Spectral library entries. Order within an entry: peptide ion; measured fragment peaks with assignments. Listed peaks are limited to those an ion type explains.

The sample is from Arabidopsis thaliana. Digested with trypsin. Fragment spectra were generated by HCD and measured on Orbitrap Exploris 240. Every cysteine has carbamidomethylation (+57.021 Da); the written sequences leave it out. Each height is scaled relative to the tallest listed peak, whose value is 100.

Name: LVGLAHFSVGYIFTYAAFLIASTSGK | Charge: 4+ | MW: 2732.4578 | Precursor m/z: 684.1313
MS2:
1257.701   12% = b12
1228.645   6% = y12
1144.625   17% = b11
1065.593   10% = y11
994.555   8% = y10
923.516   12% = y9
825.471   6% = b8
776.455   16% = y8
744.417   6% = b14-18^2+
663.368   37% = y7
550.282   32% = y6
479.247   16% = y5
392.213   6% = y4
291.168   13% = y3
261.161   7% = int IF
233.166   6% = int IF-28
219.114   7% = int AF
213.161   13% = b2
204.135   6% = y2
191.119   5% = int AF-28
185.165   29% = a2
147.112   5% = y1
136.076   86% = imm(Y)
129.103   5% = y1-18
120.081   100% = imm(F)
110.071   5% = imm(H)
Conf.: probable

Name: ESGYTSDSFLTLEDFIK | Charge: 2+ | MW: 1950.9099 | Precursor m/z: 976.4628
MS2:
1515.759   34% = y13
1414.716   31% = y12
1327.675   19% = y11
1212.664   17% = y10
1125.616   18% = y9
978.545   25% = y8
865.467   32% = y7
764.420   16% = y6
651.332   18% = y5
522.297   9% = y4
520.205   19% = b5-18
419.161   10% = b4-18
409.173   18% = int SGYT
407.263   6% = y3
274.107   15% = b3
260.197   10% = y2
256.094   16% = b3-18
242.187   6% = y2-18
199.072   7% = b2-18
189.088   6% = a2
147.113   27% = y1
136.076   100% = imm(Y)
130.087   12% = y1-17
129.103   28% = y1-18
120.081   47% = imm(F)
Conf.: secure